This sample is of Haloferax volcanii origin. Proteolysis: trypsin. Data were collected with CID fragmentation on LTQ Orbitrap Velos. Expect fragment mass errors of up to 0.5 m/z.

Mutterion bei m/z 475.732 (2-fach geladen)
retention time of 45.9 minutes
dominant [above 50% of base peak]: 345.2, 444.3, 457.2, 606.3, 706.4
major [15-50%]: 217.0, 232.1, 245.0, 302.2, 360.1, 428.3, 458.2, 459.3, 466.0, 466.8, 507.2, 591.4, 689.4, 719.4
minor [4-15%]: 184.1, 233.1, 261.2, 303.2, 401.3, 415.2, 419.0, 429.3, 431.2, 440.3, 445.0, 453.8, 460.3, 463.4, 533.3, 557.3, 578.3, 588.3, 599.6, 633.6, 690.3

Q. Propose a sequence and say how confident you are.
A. DEDFVIGR
Match probability: 0.99

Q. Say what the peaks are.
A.
706.4,y6
444.3,y4
345.2,y3
606.3,b5
360.1,b3
591.4,y5
466.8,parent-H2O++
719.4,b6
507.2,b4
232.1,y2
245.0,b2
689.4,y6-NH3
217.0,a2
588.3,b5-H2O
690.3,y6-NH3 M+1

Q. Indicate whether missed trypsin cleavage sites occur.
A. No.

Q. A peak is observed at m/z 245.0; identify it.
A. m/z 245.0 is due to b2, that is, the first 2 residues (DE), charge 1+.

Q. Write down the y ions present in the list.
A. y2, y3, y4, y5 and y6.